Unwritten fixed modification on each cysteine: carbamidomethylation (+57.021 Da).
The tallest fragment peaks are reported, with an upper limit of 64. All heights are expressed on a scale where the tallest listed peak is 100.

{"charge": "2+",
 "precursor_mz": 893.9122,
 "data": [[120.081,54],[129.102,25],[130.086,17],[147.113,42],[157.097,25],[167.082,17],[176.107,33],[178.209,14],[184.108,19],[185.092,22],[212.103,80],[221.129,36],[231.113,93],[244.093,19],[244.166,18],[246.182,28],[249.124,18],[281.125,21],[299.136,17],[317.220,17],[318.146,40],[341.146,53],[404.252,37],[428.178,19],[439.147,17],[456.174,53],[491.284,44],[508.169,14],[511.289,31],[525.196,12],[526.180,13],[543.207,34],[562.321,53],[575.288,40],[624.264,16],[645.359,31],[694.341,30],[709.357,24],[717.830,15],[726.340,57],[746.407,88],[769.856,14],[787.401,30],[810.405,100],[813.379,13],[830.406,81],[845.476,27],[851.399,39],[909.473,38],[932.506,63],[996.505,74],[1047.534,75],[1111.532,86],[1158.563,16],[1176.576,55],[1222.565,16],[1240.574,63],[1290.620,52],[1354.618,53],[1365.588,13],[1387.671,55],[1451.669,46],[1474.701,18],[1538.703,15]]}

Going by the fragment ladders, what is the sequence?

The neutral mass calculated from the precursor m/z 893.9122 and charge 2+ is 1785.810 Da.

The y ladder begins at 19.018 (water plus a proton) and is read from the C-terminus:
y1 147.113: +128.095 = K
y2 246.182: +99.069 = V
y3 317.220: +71.038 = A
y4 404.252: +87.032 = S
y5 491.284: +87.032 = S
y6 562.321: +71.037 = A
y7 709.357: +147.036 = M(+15.99)
y8 810.405: +101.048 = T
y9 909.473: +99.068 = V
y10 996.505: +87.032 = S
y11 1111.532: +115.027 = D
y12 1240.574: +129.042 = E
y13 1354.618: +114.044 = N
y14 1451.669: +97.051 = P
y15 1538.703: +87.034 = S
MH+ minus the last y ion: 248.11 = a gap that may be F + T (this step gives no order)

What the steps support is (248.11 Da)SPNEDSVTM[Oxidation]ASSAVK; they leave the rest open.

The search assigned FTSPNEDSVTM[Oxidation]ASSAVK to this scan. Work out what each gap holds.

248.11 Da is FT, whose residues add up to 248.116.
Whole peptide: calculated 1785.809 Da, measured 1785.810.

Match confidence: confident
Labelled peaks: 120.081 immonium F | 129.102 y1-H2O | 130.086 y1-NH3 | 147.113 y1 | 157.097 int SP-CO | 167.082 int SP-H2O | 184.108 int PN-CO | 185.092 int SP | 212.103 int PN | 221.129 a2 | 231.113 b2-H2O | 244.093 int NE | 246.182 y2 | 249.124 b2 | 281.125 int SPN-H2O | 299.136 int SPN | 317.220 y3 | 318.146 b3-H2O | 341.146 int PNE | 404.252 y4 | 428.178 int SPNE | 456.174 int PNED | 491.284 y5 | 543.207 int PNEDS | 562.321 y6 | 645.359 y7-CH4SO | 694.341 y14-CH4SO(2+) | 709.357 y7 | 717.830 y14-NH3(2+) | 726.340 y14(2+) | 746.407 y8-CH4SO | 769.856 y15(2+) | 810.405 y8 | 845.476 y9-CH4SO | 909.473 y9 | 932.506 y10-CH4SO | 996.505 y10 | 1047.534 y11-CH4SO | 1111.532 y11 | 1176.576 y12-CH4SO | 1222.565 y12-H2O | 1240.574 y12 | 1290.620 y13-CH4SO | 1354.618 y13 | 1387.671 y14-CH4SO | 1451.669 y14 | 1474.701 y15-CH4SO | 1538.703 y15